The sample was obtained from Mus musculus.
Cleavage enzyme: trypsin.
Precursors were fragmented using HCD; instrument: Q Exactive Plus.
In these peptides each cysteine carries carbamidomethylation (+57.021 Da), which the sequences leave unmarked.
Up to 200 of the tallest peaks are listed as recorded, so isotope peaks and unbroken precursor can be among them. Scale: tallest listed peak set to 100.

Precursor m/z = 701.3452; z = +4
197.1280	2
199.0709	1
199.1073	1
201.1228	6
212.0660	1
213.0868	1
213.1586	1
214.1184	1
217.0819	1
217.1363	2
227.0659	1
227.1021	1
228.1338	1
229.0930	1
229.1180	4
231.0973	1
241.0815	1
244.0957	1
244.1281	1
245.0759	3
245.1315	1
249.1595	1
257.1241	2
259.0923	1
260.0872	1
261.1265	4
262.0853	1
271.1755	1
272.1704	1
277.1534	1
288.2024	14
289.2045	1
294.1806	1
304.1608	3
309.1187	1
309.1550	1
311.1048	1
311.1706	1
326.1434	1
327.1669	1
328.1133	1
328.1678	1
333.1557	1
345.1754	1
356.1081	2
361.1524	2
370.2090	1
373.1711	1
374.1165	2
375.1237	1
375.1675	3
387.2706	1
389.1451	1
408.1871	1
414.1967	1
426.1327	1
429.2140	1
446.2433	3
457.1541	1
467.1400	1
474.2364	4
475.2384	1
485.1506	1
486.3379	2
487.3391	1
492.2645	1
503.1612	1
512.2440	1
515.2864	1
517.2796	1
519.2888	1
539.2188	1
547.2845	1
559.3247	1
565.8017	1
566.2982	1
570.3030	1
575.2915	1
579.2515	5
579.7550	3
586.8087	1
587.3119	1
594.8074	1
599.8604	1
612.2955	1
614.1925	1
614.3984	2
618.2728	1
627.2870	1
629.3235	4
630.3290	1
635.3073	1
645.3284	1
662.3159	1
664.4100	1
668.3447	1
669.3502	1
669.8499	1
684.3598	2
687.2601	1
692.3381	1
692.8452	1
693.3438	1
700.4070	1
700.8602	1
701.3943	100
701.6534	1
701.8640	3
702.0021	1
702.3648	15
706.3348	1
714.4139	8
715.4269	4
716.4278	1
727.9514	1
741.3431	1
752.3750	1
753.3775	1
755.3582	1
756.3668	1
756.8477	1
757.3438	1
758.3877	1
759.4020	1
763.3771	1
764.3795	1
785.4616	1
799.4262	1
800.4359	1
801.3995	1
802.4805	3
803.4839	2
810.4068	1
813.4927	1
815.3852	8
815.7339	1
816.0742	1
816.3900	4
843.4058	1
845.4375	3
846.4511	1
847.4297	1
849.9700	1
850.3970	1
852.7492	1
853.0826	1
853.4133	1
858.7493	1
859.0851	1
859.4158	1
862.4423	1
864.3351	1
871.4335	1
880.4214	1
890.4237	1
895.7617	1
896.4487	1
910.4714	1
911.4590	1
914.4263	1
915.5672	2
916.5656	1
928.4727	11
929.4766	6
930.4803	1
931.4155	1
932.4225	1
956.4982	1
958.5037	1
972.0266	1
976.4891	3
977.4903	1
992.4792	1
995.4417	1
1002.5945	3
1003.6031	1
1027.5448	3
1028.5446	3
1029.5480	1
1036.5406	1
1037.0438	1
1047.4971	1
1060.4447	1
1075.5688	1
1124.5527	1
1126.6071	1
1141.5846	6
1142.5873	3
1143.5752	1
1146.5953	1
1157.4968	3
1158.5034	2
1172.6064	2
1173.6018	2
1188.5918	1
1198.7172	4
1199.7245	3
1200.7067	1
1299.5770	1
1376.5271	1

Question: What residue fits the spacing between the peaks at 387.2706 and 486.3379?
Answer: Observed 99.0673, residue mass 99.0684, matched to valine (V).

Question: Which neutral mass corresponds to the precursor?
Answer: 2801.352 Da, which is the difference m/z − 1.00728 multiplied by 4.

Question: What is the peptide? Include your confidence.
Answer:
- VEEDEEEDEEDKKPVSLSTQVVLR (prob. 0.99)

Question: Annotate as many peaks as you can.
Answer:
ion	m/z
a2	201.12
b2	229.12
y2-NH3	271.18
y2	288.20
y2 iso1	289.20
int(EED-H2O)	356.11
int(EDK)	373.17
int(EED)	374.12
int(EED) iso1	375.12
y3	387.27
y4	486.34
y4 iso1	487.34
int(EEDE)	503.16
y11²⁺	599.86
y5	614.40
y13²⁺	727.95
y14²⁺	785.46
y7	802.48
y7 iso1	803.48
y21³⁺	815.73
y21³⁺ iso1	816.07
y22³⁺	858.75
y8	915.57
y8 iso1	916.57
y17²⁺	972.03
y9	1002.59
y9 iso1	1003.60
y18-H2O²⁺	1027.54
y18²⁺	1036.54
y18²⁺ iso1	1037.04
y11	1198.72
y11 iso1	1199.72
Likely co-fragmented peptide: IM(ox)NVIGEPIDER, charge 2, m/z 701.36; its peaks: b2 261.13, y2 304.16, b3 375.17, b4 474.24, y5 629.32, y7 815.39, y8 928.47, y10 1141.58